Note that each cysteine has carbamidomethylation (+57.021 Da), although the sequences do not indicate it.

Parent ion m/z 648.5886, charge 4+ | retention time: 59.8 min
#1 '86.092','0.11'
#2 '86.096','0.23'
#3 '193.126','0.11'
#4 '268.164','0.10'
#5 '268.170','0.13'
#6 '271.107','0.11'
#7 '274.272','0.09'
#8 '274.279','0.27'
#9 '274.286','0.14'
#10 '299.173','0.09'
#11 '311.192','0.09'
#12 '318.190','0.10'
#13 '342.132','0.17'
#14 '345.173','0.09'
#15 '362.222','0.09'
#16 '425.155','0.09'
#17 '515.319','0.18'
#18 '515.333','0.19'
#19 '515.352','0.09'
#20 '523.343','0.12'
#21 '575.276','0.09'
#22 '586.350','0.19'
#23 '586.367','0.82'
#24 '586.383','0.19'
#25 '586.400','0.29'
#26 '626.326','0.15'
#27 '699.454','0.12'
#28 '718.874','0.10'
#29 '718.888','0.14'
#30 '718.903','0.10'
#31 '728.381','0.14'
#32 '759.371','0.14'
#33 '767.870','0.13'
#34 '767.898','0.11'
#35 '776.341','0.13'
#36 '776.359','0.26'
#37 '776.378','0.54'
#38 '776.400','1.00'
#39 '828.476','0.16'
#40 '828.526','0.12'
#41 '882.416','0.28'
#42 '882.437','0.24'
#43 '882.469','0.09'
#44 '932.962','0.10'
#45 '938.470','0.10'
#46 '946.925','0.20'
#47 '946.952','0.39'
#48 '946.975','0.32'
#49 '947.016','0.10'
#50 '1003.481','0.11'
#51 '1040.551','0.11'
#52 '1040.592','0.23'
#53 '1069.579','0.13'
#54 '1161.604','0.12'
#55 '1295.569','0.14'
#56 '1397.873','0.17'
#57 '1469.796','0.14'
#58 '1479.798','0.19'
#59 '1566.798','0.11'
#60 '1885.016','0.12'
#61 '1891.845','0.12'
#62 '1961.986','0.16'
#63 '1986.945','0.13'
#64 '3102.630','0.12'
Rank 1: VRLEPQRGWEANDPDELAQVLR
Est. probability: 90%
Alternative assignments: none
Chemical formula: C112H179N35O36
Calculated monoisotopic mass: 2590.3252 Da
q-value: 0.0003
Source protein: Catalase-peroxidase (katG, A0ABM9H6E3)
Location: 511-532
Measured neutral mass: 2590.325 Da
Order not fixed by the main ion series: V1-E10, A11-N12, P14-D15, Q19-R22
Fragment annotation:
* 515.333 = y4
* 586.367 = y5 +A
* 699.454 = y6 +L
* 1040.592 = y9 +PDE
* 626.326 = b10(2+)
* 718.874 = b12(2+) +AN
* 776.378 = b13(2+) +D
* 882.437 = b15(2+) +PD
* 946.952 = b16(2+) +E
* 1003.481 = b17(2+) +L
* 767.870 = b13-NH3(2+)
* 299.173 = int. AQV
* 342.132 = int. PDE
* 86.096 = imm. L/I

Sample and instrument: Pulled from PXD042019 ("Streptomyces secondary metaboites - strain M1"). The biological material was derived from Streptomyces globisporus. Sample details: strain: M1 (rhizosphere isolate); material: mycelium (intracellular proteins); time: 3 days; extract: tryptic/Lys-C peptides of TCA-precipitated protein. Proteins were cut into peptides with trypsin. Acquired on TripleTOF 5600.